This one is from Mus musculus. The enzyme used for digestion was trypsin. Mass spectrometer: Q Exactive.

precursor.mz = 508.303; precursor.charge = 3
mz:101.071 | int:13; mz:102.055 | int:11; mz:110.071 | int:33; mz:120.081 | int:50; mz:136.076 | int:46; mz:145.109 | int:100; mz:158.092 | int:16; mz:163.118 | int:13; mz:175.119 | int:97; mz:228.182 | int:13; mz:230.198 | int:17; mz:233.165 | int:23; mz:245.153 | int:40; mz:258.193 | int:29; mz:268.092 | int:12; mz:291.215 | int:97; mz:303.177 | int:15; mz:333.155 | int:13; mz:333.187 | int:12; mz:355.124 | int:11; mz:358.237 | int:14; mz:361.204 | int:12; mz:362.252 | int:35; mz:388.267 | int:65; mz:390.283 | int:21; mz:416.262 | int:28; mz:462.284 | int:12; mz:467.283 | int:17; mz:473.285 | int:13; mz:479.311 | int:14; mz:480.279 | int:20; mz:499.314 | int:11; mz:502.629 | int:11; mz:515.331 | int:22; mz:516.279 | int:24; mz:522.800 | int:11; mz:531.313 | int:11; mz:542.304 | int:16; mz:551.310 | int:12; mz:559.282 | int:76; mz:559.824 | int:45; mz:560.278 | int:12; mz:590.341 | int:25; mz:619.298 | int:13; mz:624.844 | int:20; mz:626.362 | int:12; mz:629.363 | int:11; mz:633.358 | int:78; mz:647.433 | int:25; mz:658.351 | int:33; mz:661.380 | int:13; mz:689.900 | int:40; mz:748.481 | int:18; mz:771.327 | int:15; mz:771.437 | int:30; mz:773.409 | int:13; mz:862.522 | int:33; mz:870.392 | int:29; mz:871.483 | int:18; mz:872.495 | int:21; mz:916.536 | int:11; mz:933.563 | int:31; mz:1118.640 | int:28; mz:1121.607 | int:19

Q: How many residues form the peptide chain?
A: 11 residues in total.

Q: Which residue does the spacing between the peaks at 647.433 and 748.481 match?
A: The difference is 101.048, which corresponds to threonine (T), residue mass 101.048.

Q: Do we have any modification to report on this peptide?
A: Yes, it bears an iTRAQ 4-plex tag on the N-terminus and an iTRAQ 4-plex tag on K10.

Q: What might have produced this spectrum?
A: (itraq4)-IFGQANTSLK(itraq4)R
Chance of being right: 99%

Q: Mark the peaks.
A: 145.109 is cleaved tag; 175.119 is y(1); 633.358 is y(10)^2; 120.081 is imm(F); 559.824 is y(9)^2; 862.522 is y(6); 933.563 is y(7); 258.193 is b(1); 1118.640 is y(9); 590.341 is b(4); 647.433 is y(4); 624.844 is y(10)-17^2; 748.481 is y(5); 467.283 is y(7)^2; 230.198 is a(1); 158.092 is y(1)-17; 333.155 is internal FGQ; 101.071 is imm(Q); 661.380 is b(5); 462.284 is b(3); 551.310 is y(9)-17^2; 916.536 is y(7)-17; 522.800 is y(8)-17^2; 502.629 is p-17^3; 531.313 is y(8)^2